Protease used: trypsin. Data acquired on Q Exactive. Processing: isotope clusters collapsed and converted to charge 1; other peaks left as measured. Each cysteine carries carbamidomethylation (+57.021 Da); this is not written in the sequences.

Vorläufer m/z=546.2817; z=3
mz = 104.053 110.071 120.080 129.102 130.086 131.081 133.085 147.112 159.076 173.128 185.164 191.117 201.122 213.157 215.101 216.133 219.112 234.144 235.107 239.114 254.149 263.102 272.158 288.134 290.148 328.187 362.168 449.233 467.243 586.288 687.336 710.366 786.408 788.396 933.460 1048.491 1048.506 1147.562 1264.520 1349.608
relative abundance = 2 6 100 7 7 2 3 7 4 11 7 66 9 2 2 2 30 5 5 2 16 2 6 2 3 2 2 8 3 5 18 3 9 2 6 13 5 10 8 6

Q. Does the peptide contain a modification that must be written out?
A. The answer is no.

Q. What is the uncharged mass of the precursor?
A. The value is 1635.823 Da, the product of (m/z − 1.00728) and 3.

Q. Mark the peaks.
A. 147.112 y1+, 234.144 y2+, 449.233 y4+, 586.288 y5+, 687.336 y6+, 786.408 y7+, 933.460 y8+, 467.243 y8++, 1048.506 y9+, 1147.562 y10+, 219.112 b2+, 290.148 b3+, 129.102 y1-H2O+, 130.086 y1-NH3+, 216.133 y2-H2O+, 191.117 a2+, 131.081 internal AS-CO, 159.076 internal AS, 173.128 internal SL-CO, 185.164 internal LV-CO, 201.122 internal SL, 213.157 internal LV, 215.101 internal VD, 235.107 internal DF-CO, 239.114 internal TH, 254.149 internal ASL-H2O, 263.102 internal DF, 272.158 internal ASL, 328.187 internal LVD, 362.168 internal VDF, 110.071 imm. H, 120.080 imm. F

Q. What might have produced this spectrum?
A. AFASLVDFVTHSQSK (confidence 99%)

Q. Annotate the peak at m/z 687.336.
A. m/z 687.336 is y6+: the last 6 residues (THSQSK), charge 1+.

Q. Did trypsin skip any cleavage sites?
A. It has none.